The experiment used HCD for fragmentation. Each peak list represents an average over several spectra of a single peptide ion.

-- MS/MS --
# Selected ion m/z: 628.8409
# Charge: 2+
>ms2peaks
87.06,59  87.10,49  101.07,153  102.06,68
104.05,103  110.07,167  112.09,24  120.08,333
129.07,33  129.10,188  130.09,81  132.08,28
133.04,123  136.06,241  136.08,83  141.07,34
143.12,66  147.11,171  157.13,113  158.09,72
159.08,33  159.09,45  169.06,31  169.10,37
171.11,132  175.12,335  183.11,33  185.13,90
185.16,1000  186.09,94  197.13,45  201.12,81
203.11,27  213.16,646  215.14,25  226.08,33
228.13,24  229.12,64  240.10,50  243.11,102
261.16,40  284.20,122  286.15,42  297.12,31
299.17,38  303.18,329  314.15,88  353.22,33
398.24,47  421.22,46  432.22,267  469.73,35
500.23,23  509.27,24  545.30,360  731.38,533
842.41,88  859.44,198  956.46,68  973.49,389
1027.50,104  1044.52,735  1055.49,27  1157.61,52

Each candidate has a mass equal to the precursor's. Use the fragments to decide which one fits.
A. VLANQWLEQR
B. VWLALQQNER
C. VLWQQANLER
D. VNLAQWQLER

Choice A (VLANQWLEQR). Matching the b and y ions to the spectrum gives 12 for A, 3 for B, 4 for C and 6 for D.

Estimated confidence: 99%
Assigned peaks: 87.06 (imm. N), 101.07 (imm. Q), 102.06 (imm. E), 112.09 (imm. R-NH3), 157.13 (internal LA-CO), 158.09 (y(1)-NH3), 159.09 (imm. W), 175.12 (y(1)), 185.13 (internal LA), 185.16 (a(2)), 186.09 (internal AN), 213.16 (b(2)), 243.11 (internal NQ), 284.20 (b(3)), 286.15 (y(2)-NH3), 299.17 (internal LAN), 303.18 (y(2)), 314.15 (internal ANQ), 398.24 (b(4)), 421.22 (y(6)-H2O^2), 432.22 (y(3)), 500.23 (internal ANQW), 509.27 (b(5)-NH3), 545.30 (y(4)), 731.38 (y(5)), 842.41 (y(6)-NH3), 859.44 (y(6)), 956.46 (y(7)-NH3), 973.49 (y(7)), 1027.50 (y(8)-NH3), 1044.52 (y(8)), 1157.61 (y(9))